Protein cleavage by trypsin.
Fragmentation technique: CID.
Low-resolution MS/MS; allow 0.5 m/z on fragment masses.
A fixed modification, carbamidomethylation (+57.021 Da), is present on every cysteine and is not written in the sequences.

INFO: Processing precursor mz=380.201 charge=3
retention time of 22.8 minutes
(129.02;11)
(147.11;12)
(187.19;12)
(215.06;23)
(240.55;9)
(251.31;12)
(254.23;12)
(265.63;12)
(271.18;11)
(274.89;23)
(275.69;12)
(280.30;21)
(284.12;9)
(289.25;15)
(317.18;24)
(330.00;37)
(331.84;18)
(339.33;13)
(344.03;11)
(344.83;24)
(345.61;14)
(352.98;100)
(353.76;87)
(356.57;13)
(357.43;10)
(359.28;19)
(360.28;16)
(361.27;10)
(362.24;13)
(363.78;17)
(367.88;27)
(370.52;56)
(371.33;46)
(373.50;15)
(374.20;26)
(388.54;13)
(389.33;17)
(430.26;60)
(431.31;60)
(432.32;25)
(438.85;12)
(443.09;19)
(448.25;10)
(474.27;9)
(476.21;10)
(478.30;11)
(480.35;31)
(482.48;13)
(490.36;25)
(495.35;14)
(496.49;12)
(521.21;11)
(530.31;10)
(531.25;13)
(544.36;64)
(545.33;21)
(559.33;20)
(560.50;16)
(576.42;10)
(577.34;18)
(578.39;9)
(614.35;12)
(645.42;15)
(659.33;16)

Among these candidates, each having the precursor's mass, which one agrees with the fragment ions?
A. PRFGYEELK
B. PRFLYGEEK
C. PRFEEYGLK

Pick C, PRFEEYGLK. Match counts for b and y ions: 6 for A, 9 for B and 12 for C.

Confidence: 0.99
Ion assignments: 147.11 y1 | 254.23 b2 | 265.63 b4^2 | 317.18 y3 | 330.00 b5^2 | 431.31 b7-H2O^2 | 480.35 y4 | 530.31 b4 | 659.33 b5